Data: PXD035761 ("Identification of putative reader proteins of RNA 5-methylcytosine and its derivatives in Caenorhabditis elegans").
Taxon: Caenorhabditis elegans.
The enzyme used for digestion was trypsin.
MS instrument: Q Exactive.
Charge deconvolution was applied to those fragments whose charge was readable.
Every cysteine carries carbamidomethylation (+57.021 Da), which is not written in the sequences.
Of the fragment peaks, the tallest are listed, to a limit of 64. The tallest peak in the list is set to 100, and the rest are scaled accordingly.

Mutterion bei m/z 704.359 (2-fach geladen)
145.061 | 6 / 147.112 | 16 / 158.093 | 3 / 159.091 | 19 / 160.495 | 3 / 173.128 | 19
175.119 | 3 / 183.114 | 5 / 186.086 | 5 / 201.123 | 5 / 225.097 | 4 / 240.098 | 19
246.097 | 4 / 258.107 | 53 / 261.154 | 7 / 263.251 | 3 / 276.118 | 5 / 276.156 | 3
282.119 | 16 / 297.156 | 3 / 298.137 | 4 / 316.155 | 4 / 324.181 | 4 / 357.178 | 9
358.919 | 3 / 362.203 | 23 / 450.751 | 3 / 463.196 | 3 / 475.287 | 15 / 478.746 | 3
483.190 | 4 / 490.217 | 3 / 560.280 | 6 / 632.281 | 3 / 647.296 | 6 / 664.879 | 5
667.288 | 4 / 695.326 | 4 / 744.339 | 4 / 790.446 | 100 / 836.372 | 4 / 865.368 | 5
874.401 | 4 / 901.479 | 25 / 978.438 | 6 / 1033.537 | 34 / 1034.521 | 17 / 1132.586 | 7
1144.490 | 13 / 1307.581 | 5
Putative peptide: SSTVDQPAFLTNK
Certainty: 0.99
Modifications: none | Theoretical neutral mass: 1406.7042 Da | Intensity explained: 63% | Source protein: Exportin-T (xpo-3, W6RQY2) | Position in protein: 92-104
Assignments:
145.061 | 6 = ? / 147.112 | 16 = y1 / 158.093 | 3 = ? / 159.091 | 19 = ? / 160.495 | 3 = ? / 173.128 | 19 = int. TV-CO
175.119 | 3 = ? / 183.114 | 5 = int. TV-H2O / 186.086 | 5 = ? / 201.123 | 5 = int. TV / 225.097 | 4 = ? / 240.098 | 19 = ?
246.097 | 4 = ? / 258.107 | 53 = b3-H2O / 261.154 | 7 = y2 / 263.251 | 3 = ? / 276.118 | 5 = b3 / 276.156 | 3 = ?
282.119 | 16 = ? / 297.156 | 3 = int. QPA / 298.137 | 4 = ? / 316.155 | 4 = ? / 324.181 | 4 = ? / 357.178 | 9 = b4-H2O
358.919 | 3 = ? / 362.203 | 23 = y3 / 450.751 | 3 = y8-H2O++ / 463.196 | 3 = ? / 475.287 | 15 = y4 / 478.746 | 3 = ?
483.190 | 4 = ? / 490.217 | 3 = b5 / 560.280 | 6 = ? / 632.281 | 3 = ? / 647.296 | 6 = ? / 664.879 | 5 = ?
667.288 | 4 = ? / 695.326 | 4 = ? / 744.339 | 4 = ? / 790.446 | 100 = y7 / 836.372 | 4 = ? / 865.368 | 5 = ?
874.401 | 4 = ? / 901.479 | 25 = y8-NH3 / 978.438 | 6 = ? / 1033.537 | 34 = y9 / 1034.521 | 17 = ? / 1132.586 | 7 = y10
1144.490 | 13 = ? / 1307.581 | 5 = ?